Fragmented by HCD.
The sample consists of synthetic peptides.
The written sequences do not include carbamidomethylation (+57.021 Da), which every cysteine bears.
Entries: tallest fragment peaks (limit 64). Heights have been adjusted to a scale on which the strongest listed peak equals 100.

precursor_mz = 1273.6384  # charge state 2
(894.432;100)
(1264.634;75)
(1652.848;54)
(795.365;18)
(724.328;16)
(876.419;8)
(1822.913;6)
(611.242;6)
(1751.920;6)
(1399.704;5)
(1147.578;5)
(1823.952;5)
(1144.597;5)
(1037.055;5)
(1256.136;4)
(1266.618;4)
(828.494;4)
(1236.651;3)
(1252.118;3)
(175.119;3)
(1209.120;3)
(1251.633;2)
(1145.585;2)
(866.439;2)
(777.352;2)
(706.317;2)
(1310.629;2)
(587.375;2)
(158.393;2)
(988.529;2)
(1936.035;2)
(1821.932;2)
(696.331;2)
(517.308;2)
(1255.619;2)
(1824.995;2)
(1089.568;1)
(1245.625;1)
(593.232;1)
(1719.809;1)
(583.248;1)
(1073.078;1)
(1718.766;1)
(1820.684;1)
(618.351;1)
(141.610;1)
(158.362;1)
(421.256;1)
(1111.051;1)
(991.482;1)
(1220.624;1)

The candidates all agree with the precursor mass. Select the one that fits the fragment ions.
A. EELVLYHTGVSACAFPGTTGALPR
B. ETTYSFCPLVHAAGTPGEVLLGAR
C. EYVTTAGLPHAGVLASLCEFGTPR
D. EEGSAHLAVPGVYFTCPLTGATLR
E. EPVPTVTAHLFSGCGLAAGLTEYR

Answer: D

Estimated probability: 99%
Ion assignments:
- y1+, 175.119
- internal HLAV, 421.256
- y5+, 517.308
- a6+, 583.248
- b6-H2O+, 593.232
- b6+, 611.242
- y6+, 618.351
- a7+, 696.331
- b7-H2O+, 706.317
- b7+, 724.328
- b8-H2O+, 777.352
- b8+, 795.365
- y8+, 828.494
- a9+, 866.439
- b9-H2O+, 876.419
- b9+, 894.432
- y9+, 988.529
- b10+, 991.482
- y19++, 1037.055
- y10+, 1089.568
- y22++, 1144.597
- b12+, 1147.578
- y23++, 1209.120
- y11+, 1236.651
- precursor-H2O++, 1264.634
- b13+, 1310.629
- y12+, 1399.704
- y15+, 1652.848
- b16+, 1718.766
- y16+, 1751.920
- y18+, 1936.035